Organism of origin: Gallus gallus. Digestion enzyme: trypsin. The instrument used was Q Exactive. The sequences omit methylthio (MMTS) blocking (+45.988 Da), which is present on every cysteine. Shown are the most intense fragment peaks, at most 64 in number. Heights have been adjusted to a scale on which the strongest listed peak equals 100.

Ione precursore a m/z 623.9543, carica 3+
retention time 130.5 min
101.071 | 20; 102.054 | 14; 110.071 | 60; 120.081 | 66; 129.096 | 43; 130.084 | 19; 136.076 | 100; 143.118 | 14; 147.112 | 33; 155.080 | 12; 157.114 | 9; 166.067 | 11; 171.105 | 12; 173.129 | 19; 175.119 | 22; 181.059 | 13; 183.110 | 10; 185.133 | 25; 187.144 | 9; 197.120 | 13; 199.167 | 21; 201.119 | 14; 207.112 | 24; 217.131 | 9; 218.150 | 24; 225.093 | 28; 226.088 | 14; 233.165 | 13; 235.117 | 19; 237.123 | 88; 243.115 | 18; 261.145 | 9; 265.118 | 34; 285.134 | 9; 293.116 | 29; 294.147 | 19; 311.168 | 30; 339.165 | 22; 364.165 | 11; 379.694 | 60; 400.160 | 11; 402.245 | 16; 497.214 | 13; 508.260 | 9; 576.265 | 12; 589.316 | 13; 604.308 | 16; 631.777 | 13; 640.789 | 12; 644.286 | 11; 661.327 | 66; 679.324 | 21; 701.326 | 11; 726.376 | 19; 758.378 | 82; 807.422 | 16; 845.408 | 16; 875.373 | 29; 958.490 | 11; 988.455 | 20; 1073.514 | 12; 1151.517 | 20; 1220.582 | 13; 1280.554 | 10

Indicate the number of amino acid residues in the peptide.
Number of residues: 15.

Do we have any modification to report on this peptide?
The answer is no.

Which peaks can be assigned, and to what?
[(147.11, "y1"), (218.15, "y2"), (589.32, "y5"), (726.38, "y6"), (875.37, "y7"), (988.46, "y8"), (1151.52, "y9"), (576.27, "y9++"), (1280.55, "y10"), (640.79, "y10++"), (130.08, "y1-NH3"), (201.12, "y2-NH3"), (631.78, "y10-H2O++"), (339.17, "b3-NH3"), (701.33, "b6-H2O"), (101.07, "a1"), (102.05, "immonium E"), (110.07, "immonium H"), (136.08, "immonium Y")]

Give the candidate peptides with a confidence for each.
1. QNIAYEYLCHLEEAK (0.99)

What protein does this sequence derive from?
IQ motif containing GTPase activating protein 2 (IQGAP2, A0A8V0Y7K9), residues 34 to 48.

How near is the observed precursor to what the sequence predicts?
The mass error is -1.4 ppm, as the calculated m/z is 623.9552.